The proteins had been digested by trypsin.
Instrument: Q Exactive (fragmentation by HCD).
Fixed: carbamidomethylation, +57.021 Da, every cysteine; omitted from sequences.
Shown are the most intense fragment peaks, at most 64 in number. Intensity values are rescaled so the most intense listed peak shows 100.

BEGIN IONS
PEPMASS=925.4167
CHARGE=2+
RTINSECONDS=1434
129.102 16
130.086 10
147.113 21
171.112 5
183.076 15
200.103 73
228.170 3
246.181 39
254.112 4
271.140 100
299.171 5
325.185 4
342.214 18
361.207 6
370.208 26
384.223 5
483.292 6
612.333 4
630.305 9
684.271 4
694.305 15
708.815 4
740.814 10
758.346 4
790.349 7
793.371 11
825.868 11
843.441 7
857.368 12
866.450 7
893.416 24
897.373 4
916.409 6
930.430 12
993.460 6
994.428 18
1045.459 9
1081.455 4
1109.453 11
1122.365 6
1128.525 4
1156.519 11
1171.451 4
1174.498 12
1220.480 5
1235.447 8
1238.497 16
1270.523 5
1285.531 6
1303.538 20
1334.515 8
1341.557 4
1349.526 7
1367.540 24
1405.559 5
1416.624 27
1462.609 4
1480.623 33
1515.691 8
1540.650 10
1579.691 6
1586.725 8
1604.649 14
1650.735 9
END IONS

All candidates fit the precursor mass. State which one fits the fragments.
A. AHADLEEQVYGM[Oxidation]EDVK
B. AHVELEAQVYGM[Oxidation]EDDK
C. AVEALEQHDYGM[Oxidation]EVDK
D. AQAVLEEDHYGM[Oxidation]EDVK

Selected: D, AQAVLEEDHYGM[Oxidation]EDVK. A count of matched b and y ions gives 8 for A, 1 for B, 8 for C and 24 for D.

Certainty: high, 99%
Assigned peaks: 129.102 [y1-H2O], 130.086 [y1-NH3], 147.113 [y1], 171.112 [int. AV], 183.076 [b2-NH3], 200.103 [b2], 228.170 [y2-H2O], 246.181 [y2], 254.112 [b3-NH3], 271.140 [b3], 299.171 [int. QAV], 342.214 [a4], 361.207 [y3], 370.208 [b4], 483.292 [b5], 612.333 [b6], 630.305 [y6-CH4SO], 684.271 [y11^2+], 694.305 [y6], 708.815 [y12-CH4SO^2+], 740.814 [y12^2+], 758.346 [y13-CH4SO^2+], 790.349 [y13^2+], 793.371 [y7-CH4SO], 825.868 [y14^2+], 857.368 [y7], 893.416 [prec-CH4SO^2+], 916.409 [prec-H2O^2+], 930.430 [y8-CH4SO], 993.460 [b9], 994.428 [y8], 1045.459 [y9-CH4SO], 1109.453 [y9], 1128.525 [a10], 1156.519 [b10], 1174.498 [y10-CH4SO], 1220.480 [y10-H2O], 1238.497 [y10], 1303.538 [y11-CH4SO], 1349.526 [y11-H2O], 1367.540 [y11], 1416.624 [y12-CH4SO], 1462.609 [y12-H2O], 1480.623 [y12], 1515.691 [y13-CH4SO], 1540.650 [b14-CH4SO], 1579.691 [y13], 1586.725 [y14-CH4SO], 1604.649 [b14], 1650.735 [y14]